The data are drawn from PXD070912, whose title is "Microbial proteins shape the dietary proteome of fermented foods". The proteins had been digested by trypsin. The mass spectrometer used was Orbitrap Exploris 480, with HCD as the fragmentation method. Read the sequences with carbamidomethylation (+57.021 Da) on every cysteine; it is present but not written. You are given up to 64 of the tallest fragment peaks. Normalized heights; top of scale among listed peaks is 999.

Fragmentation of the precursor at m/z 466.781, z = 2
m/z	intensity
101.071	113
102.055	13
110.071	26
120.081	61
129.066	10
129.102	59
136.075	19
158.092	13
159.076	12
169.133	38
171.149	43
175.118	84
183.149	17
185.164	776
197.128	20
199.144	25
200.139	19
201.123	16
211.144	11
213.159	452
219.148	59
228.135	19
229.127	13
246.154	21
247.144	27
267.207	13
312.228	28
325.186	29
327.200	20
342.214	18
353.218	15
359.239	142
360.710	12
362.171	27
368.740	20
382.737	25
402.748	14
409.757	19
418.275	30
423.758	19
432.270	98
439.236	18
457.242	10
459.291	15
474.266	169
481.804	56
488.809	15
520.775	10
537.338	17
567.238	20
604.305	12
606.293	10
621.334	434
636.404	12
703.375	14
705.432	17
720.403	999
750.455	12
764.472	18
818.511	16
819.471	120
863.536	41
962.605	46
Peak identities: 120.081 [imm F]; 158.092 [y1-NH3]; 171.149 [VV-CO internal]; 175.118 [y1]; 185.164 [a2]; 199.144 [VV internal]; 213.159 [b2]; 219.148 [VF-CO internal]; 229.127 [y2-NH3]; 246.154 [y2]; 247.144 [VF internal]; 312.228 [b3]; 342.214 [y3-NH3]; 359.239 [y3]; 362.171 [VFD internal]; 457.242 [y4-NH3]; 459.291 [b4]; 474.266 [y4]; 604.305 [y5-NH3]; 621.334 [y5]; 703.375 [y6-NH3]; 720.403 [y6]; 819.471 [y7]
Possible peptides:
1. LVVFDLAR, 99%
Elemental formula: C44H73N11O11
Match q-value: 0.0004